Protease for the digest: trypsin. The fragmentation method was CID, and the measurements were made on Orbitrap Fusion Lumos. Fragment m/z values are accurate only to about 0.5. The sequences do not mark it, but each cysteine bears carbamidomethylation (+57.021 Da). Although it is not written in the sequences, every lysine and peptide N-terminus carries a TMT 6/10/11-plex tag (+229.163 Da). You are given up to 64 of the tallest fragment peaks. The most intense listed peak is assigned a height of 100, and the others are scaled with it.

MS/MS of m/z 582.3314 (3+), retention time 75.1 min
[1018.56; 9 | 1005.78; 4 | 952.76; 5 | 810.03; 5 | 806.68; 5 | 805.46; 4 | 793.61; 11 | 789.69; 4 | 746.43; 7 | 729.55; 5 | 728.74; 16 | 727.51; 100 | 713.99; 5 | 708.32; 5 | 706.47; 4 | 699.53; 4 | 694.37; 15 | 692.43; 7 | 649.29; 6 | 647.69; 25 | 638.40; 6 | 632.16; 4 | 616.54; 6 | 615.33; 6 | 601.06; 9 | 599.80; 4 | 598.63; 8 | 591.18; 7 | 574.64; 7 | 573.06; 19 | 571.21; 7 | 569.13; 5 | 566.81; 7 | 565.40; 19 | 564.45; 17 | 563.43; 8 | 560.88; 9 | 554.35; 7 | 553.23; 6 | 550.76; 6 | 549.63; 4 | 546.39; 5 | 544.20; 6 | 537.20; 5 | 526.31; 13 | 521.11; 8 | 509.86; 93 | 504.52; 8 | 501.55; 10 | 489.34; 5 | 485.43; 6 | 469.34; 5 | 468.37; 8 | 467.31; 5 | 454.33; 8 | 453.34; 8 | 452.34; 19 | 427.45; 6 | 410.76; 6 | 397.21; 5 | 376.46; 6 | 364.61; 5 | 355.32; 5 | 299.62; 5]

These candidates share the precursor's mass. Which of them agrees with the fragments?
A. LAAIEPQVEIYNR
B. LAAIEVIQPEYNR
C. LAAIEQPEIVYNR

The answer is A, LAAIEPQVEIYNR.

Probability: 99%
Fragment assignments:
452.34	y3
485.43	b3
509.86	y8^2+
526.31	b8^2+
565.40	y4
598.63	b4
647.69	b10^2+
694.37	y5
727.51	b5
793.61	y6
952.76	b7
1018.56	y8